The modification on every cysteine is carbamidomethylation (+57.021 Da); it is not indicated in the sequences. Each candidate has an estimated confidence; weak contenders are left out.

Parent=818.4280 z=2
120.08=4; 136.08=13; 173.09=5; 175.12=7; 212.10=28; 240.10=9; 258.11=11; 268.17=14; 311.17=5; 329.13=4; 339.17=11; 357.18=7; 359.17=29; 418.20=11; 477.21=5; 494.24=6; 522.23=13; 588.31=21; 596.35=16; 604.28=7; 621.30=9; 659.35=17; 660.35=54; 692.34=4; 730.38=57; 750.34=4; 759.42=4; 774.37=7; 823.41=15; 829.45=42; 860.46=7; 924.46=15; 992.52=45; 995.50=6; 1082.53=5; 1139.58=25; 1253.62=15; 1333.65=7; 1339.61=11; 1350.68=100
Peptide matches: {"ATLPNFYVAAGIGGER": "99%"}
PTMs: none | Matched intensity: 70% | Bond coverage: 11 of 15 | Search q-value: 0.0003 | Neutral mass: 1634.841 Da | Residues whose order the peaks leave open: A1-T2, G11-I12, G13-E15
Assigned peaks: y13 at 1350.68; y8 at 730.38; y10 at 992.52; y9 at 829.45; int PNF at 359.17; int PN at 212.10; y11 at 1139.58; y6 at 588.31; y7 at 659.35; y12 at 1253.62; b3-H2O at 268.17; int PNFY at 522.23; immonium Y at 136.08; y4 at 418.20; int PNFYV at 621.30; int IGGE at 357.18; y1 at 175.12; y13-NH3 at 1333.65; b2 at 173.09; int PNFYVA at 692.34; immonium F at 120.08

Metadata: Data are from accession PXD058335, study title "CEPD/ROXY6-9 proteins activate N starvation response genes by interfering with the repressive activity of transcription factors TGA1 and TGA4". This sample is of Arabidopsis thaliana origin. The sample: strain: Col-0; material: root; treatment: biotin 150 µM, 1 h; extract: streptavidin pull-down of biotinylated proteins. The digesting enzyme was trypsin. Instrument used: Q Exactive HF. Peaks come from MaxQuant's processed lists, in which most multiply charged fragments are given as 1+.